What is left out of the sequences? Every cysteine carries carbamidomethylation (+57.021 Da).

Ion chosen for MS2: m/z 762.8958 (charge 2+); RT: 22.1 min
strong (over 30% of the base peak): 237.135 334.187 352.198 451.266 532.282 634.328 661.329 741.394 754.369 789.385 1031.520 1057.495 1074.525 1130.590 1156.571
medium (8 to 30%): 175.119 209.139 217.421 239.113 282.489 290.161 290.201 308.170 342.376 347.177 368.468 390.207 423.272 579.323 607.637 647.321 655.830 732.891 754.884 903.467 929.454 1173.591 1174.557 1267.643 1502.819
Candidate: LTHVQR[Deamidated]QEAAQSR
How sure: fairly high, 90%
Modified residues: citrullination on R6; Precursor error: -2.2 ppm; From protein: PAT complex subunit CCDC47 (CCDC47, Q96A33); Order not shown by the fragments: L1-T2, Q11-S12
Interpreted peaks: 175.119 (y1), 209.139 (int. HV-28), 237.135 (int. HV), 239.113 (int. TH), 334.187 (b3-18), 352.198 (b3), 390.207 (y3), 423.272 (a4), 451.266 (b4), 532.282 (y5), 579.323 (b5), 647.321 (y11-17^2+), 655.830 (y11^2+), 661.329 (y6), 789.385 (y7), 929.454 (y8-17), 1057.495 (y9-17), 1074.525 (y9), 1156.571 (y10-17), 1173.591 (y10)

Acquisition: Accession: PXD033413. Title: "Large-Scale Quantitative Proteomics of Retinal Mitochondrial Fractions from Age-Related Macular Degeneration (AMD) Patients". Taxon: Homo sapiens. Recorded for this sample: material: retinal pigment epithelium, organelle-enriched fraction; clinical group: early AMD (Minnesota Grading System stage 2). The protein sample was treated with trypsin for digestion. These spectra were measured on Orbitrap Fusion Lumos.